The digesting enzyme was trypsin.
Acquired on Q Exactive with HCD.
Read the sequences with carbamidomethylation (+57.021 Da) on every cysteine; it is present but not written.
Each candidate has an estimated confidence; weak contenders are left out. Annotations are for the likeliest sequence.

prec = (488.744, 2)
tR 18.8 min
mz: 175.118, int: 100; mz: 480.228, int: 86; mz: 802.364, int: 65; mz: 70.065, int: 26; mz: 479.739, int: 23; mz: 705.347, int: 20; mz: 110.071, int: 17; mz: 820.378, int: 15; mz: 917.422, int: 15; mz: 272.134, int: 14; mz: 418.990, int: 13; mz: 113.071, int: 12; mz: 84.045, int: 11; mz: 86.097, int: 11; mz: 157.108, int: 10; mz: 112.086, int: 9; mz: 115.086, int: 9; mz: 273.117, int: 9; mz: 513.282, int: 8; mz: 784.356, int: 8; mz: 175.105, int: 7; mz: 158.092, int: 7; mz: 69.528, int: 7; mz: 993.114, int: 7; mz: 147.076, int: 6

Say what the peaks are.
immonium Q-NH3	84.05
immonium L/I	86.10
immonium R-NH3	112.09
y1-H2O	157.11
y1-NH3	158.09
y1	175.12
b2	272.13
y2-NH3	273.12
precursor-H2O++	479.74
precursor-NH3++	480.23
b4	513.28
y6	705.35
b7-H2O	784.36
b7	802.36
y7	820.38

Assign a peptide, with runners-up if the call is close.
RDLQSSDR, 98%

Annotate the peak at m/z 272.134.
The signal at m/z 272.134 corresponds to b2, namely the first 2 residues (RD), charge 1+.

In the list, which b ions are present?
b2, b4 and b7.